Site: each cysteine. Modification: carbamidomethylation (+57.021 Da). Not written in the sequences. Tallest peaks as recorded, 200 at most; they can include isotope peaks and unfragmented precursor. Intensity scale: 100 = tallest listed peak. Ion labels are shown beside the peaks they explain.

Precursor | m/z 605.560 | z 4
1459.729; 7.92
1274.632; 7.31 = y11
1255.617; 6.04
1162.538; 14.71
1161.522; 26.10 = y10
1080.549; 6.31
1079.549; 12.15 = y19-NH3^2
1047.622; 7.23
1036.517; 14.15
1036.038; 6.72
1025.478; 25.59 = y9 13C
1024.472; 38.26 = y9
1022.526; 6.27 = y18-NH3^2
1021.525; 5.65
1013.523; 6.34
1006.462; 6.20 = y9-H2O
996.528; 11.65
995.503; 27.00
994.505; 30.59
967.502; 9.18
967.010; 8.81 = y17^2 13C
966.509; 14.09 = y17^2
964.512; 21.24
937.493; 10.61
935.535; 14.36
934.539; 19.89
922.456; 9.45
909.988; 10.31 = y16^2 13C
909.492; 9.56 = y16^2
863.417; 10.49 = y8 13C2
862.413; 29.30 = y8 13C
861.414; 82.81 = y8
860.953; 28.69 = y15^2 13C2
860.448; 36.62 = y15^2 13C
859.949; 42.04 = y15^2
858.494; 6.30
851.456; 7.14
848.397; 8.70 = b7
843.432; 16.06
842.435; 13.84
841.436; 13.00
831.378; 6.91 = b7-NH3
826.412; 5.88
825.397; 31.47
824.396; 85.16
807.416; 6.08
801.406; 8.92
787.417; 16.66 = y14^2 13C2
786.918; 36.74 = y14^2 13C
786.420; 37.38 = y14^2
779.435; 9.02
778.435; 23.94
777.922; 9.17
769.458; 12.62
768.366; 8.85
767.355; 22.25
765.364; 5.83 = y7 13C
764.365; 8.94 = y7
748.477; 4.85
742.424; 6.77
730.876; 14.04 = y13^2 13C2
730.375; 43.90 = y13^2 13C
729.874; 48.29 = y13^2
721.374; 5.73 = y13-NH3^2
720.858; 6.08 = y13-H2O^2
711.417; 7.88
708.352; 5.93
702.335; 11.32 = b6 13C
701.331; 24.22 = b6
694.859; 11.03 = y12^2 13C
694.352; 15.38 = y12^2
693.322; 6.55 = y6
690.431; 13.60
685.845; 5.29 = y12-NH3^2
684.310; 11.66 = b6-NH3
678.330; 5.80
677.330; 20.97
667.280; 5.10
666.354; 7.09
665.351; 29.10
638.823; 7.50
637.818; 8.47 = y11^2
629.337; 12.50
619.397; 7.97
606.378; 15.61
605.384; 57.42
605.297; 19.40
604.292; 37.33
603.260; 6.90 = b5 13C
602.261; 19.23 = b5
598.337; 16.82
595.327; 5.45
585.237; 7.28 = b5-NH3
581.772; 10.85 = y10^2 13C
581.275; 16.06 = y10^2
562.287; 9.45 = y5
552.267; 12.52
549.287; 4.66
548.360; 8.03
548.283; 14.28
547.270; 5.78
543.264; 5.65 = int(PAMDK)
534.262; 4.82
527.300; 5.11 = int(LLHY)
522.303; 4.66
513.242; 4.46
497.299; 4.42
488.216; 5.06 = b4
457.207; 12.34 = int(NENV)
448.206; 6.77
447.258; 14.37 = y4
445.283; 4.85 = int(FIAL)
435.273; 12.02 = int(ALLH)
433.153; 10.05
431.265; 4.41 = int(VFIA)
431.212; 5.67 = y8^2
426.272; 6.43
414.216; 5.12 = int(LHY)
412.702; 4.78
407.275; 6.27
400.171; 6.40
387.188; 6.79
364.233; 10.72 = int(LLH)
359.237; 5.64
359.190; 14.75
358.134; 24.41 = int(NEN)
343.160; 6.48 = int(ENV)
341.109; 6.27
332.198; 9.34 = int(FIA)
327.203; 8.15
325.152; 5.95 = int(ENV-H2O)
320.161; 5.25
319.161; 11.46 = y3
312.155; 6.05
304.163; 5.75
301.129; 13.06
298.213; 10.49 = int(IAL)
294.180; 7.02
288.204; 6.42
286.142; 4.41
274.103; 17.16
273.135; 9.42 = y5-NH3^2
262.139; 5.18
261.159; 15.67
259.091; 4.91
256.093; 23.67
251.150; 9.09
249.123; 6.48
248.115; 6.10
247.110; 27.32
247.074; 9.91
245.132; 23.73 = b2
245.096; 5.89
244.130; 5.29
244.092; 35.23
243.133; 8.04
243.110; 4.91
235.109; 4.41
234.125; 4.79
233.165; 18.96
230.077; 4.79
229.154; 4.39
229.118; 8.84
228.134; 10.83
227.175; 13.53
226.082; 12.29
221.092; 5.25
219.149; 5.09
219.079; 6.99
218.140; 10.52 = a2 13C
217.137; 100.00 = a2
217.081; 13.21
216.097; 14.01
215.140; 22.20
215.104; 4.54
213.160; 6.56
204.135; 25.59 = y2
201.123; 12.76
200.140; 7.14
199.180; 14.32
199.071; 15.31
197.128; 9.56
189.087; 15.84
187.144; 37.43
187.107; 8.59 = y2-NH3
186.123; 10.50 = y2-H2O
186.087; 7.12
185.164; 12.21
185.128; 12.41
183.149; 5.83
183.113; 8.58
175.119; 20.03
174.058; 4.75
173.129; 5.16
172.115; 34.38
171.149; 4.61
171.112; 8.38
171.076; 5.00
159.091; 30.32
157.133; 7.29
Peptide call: MINENVFIALLHYPAMDKDGK
Conf.: 0.99
PTMs: none
Formula: C109H171N27O31S2
Calculated monoisotopic mass: 2418.2076 Da
Share of listed intensity explained: 41%
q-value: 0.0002
Measured neutral mass: 2418.211 Da
Stretches of unproven order: M1-I2, N3-E4, G20-K21

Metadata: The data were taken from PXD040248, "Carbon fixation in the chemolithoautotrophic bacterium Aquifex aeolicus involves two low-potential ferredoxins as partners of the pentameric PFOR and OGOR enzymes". Source organism: Aquifex aeolicus. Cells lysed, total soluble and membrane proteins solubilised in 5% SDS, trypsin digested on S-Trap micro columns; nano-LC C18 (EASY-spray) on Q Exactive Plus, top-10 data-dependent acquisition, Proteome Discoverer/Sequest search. Conditions of this sample: strain: VF5; material: cells; medium: SME mineral medium with thiosulfate under H2/CO2; time: late exponential phase; extract: total protein extract (5% SDS), S-Trap digestion. Proteins were subjected to digestion with trypsin. Fragmented using HCD.